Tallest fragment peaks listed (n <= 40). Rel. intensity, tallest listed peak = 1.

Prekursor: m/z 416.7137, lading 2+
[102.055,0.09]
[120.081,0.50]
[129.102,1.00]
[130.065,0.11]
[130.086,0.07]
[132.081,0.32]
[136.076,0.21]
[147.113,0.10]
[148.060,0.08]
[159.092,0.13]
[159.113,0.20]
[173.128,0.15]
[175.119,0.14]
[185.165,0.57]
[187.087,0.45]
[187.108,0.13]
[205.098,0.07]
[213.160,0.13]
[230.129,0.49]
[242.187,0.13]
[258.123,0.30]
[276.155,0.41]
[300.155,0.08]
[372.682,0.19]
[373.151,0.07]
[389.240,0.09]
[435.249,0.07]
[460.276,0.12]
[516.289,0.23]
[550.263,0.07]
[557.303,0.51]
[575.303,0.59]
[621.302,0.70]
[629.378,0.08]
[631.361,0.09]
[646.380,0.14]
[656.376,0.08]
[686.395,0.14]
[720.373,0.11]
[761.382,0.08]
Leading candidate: AWDALKE
Est. probability: 99%
PTMs: none | Chemical formula: C38H57N9O12 | Precursor error: +0.2 ppm | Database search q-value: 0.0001 | Measured neutral mass: 831.413 Da
Fragment ions: 575.303: y5 | 230.129: a2 | 276.155: y2 | 258.123: b2 | 372.682: y6-NH3^2 | 159.092: Imm-W | 460.276: y4 | 389.240: y3 | 102.055: Imm-E | 148.060: y1 | 300.155: DAL internal | 761.382: y6 | 373.151: b3

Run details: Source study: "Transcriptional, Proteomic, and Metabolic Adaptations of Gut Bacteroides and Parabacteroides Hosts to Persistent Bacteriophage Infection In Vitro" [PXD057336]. The peptides come from proteins digested with trypsin. Spectra from Orbitrap Exploris 480, fragmentation method HCD.